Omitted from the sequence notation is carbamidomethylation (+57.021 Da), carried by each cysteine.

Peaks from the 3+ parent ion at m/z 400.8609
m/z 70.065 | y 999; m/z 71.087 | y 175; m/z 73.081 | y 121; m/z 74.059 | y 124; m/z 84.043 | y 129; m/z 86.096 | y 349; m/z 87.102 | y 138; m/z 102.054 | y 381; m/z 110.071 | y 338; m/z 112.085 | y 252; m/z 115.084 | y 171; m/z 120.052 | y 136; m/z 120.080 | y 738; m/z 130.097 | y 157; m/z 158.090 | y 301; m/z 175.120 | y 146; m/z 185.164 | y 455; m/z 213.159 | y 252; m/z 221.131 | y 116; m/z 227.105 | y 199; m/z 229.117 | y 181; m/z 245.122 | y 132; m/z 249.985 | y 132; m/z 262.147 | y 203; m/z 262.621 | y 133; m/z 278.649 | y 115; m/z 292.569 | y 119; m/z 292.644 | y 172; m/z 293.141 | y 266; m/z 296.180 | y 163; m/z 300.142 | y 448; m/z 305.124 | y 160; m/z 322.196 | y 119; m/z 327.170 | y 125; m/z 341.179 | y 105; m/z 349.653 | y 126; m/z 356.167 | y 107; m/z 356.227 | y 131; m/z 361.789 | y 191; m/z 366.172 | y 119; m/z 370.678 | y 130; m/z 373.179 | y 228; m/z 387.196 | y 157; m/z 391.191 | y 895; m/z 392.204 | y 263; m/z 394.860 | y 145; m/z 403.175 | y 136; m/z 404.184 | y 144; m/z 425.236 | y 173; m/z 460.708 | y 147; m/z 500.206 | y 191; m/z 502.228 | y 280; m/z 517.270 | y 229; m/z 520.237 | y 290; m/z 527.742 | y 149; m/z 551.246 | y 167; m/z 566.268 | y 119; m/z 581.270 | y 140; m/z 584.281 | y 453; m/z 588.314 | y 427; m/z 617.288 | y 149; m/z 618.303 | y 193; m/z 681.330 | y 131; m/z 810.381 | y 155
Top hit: FAHLDPEESR
Conf.: 0.99
PTMs: none | Elemental formula: C52H77N15O18 | Theoretical neutral mass: 1199.5571 Da | Backbone bonds with an ion: 6 of 9 | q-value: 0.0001 | Neutral mass: 1199.561 Da | Order taken from the database: F1-H3, L4-D5
Marked peaks: 70.065: imm P, 84.043: imm E-H2O, 86.096: imm L/I, 102.054: imm E, 110.071: imm H, 112.085: imm R-NH3, 120.080: imm F, 158.090: y1-NH3, 175.120: y1, 229.117: LD internal, 245.122: y2-NH3, 262.147: y2, 292.644: b5++, 300.142: y5-H2O++, 356.167: b3, 373.179: y3-H2O, 391.191: y3, 394.860: prec-H2O+++, 502.228: y4-H2O, 520.237: y4, 566.268: b5-H2O, 584.281: b5, 617.288: y5, 681.330: b6, 810.381: b7

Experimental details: Species of origin: Haloferax mediterranei ATCC 33500. Recorded for this sample: strain: R-4 (ATCC 33500); material: membrane fraction (detergent micelles); genotype: wild type; treatment: anaerobic with 50 mM nitrate (denitrifying); time: 6 days anaerobic incubation; medium: 20% salt water with 0.5% yeast extract; extract: Triton X-100 solubilised membrane proteins; method: reversed-phase peptide LC, positive ESI QTOF, Auto MS/MS. Proteins were subjected to digestion with trypsin. Fragmentation: CID.